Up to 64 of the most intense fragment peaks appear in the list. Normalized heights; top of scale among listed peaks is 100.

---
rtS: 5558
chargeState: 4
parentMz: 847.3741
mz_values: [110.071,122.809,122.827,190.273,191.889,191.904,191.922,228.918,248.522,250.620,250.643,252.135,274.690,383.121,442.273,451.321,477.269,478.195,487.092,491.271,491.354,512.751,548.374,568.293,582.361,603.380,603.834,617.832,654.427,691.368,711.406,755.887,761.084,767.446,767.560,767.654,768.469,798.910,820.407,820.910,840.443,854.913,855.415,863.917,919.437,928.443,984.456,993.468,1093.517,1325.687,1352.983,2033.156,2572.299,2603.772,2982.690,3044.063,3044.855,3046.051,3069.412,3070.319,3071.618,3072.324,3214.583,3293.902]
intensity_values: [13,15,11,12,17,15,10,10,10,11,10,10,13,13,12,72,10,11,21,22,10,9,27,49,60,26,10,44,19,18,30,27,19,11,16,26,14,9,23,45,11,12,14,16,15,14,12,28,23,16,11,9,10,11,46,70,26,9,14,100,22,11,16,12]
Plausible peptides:
  (+304.21)-HIVNHDDVFEESEELS(+79.97)S(+79.97)DEEMK(+304.21) - 80%
  (+304.21)-HIVNHDDVFEES(+79.97)EELSS(+79.97)DEEMK(+304.21) - 15%
Positional isomers that this scan does not fully resolve.
Organism: Mus musculus
What each peak is for the first candidate:
ion	m/z
immonium H	110.07
b1	442.27
y1	451.32
y6-H3PO4++	512.75
b7++	568.29
y2	582.36
b8++	617.83
b3	654.43
b9++	691.37
y3	711.41
b10++	755.89
b4	768.47
b11++	820.41
y4	840.44
b12-H2O++	854.91
b12-NH3++	855.42
b12++	863.92
b13-H2O++	919.44
b13++	928.44
b14-NH3++	984.46

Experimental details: The sample was sourced from Mus musculus. Experimental condition: material: whole brain; time: postnatal day 21; extract: phosphopeptide immunoaffinity enrichment. Digestion enzyme: trypsin. Instrument: Orbitrap Fusion; fragmentation: HCD.